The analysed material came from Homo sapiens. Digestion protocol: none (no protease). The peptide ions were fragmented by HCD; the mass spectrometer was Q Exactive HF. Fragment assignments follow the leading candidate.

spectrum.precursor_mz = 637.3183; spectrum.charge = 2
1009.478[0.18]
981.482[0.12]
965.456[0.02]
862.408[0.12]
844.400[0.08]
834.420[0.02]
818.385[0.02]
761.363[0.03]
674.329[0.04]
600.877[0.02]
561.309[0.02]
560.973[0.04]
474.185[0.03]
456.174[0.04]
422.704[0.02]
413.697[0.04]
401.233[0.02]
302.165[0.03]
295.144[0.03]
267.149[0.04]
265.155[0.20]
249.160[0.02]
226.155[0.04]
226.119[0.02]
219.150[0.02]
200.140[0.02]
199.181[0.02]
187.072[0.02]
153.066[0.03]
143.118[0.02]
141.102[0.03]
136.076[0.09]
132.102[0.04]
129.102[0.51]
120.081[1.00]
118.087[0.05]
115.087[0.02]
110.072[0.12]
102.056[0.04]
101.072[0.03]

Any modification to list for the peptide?
None to report.

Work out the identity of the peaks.
y1: 118.087
y2: 265.155
b3: 401.233
b6: 674.329
b7: 761.363
b8: 862.408
b9: 1009.478
b8-H2O: 844.400
b8-H2O++: 422.704
a8: 834.420
a9: 981.482
GE internal: 187.072
FF-CO internal: 267.149
FF internal: 295.144
immonium E: 102.056
immonium F: 120.081

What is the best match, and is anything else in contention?
- RIMSGESTFFV - confident

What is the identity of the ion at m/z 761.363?
That peak, m/z 761.363, is b7: the first 7 residues (RIMSGES), charge 1+.

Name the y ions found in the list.
y1 and y2.